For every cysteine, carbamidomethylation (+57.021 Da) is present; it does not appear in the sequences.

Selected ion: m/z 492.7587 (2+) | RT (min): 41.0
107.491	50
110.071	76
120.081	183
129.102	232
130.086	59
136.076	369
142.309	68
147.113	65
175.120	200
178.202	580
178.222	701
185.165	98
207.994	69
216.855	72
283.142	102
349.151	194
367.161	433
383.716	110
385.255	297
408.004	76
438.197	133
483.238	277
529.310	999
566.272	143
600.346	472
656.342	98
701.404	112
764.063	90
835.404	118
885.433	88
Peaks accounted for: 175.120 (y1), 367.161 (b4-H2O), 385.255 (y3), 438.197 (b5-H2O), 529.310 (y5), 600.346 (y6), 701.404 (y7)
Proposed peptide: (pyro)-QATTAGSPLR
Match probability: 99%
PTMs: cyclisation to pyroglutamate on the N-terminus
Formula: C41H69N13O15
Calculated monoisotopic mass: 983.5036 Da
Precursor mass error: -0.8 ppm
Bond coverage: 5 of 9
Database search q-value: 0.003
Measured neutral mass: 983.503 Da

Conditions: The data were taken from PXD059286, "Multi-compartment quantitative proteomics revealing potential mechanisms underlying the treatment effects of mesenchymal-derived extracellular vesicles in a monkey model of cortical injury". Taxonomy: Macaca mulatta. Recorded for this sample: material: depleted plasma; health: cortical injury of primary motor cortex; time: 14 days after injury (before second infusion). Proteins were proteolysed with trypsin. Instrument = Orbitrap Fusion Lumos; fragmentation = HCD.